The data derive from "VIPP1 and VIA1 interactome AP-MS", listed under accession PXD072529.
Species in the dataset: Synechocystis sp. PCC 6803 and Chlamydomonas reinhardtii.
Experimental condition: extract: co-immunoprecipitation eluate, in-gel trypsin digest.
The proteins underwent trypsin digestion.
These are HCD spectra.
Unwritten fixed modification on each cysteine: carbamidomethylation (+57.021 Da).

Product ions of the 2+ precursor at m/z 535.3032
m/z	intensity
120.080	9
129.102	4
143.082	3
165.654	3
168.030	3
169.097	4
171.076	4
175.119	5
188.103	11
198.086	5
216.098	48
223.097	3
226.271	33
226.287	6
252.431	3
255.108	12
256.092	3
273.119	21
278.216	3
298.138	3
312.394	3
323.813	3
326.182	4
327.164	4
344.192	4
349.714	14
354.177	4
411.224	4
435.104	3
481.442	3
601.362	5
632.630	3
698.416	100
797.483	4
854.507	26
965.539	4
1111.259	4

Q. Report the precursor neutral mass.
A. Multiplying (m/z − 1.00728) by 2 gives a neutral mass of 1068.592 Da.

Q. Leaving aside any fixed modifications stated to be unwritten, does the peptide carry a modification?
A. No modifications to list.

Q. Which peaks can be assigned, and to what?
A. y1+ (175.119), y5+ (601.362), y6+ (698.416), y6++ (349.714), y7+ (797.483), y8+ (854.507), b2+ (216.098), b3+ (273.119), b2-H2O+ (198.086), b3-H2O+ (255.108), b3-NH3+ (256.092), b4-H2O+ (354.177), a2+ (188.103), internal PA (169.097), internal PAE (298.138), internal PAEL (411.224)

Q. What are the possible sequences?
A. NTGVPAELLR
Confidence: 0.99
Other candidates: none found

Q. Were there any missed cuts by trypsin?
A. It has none.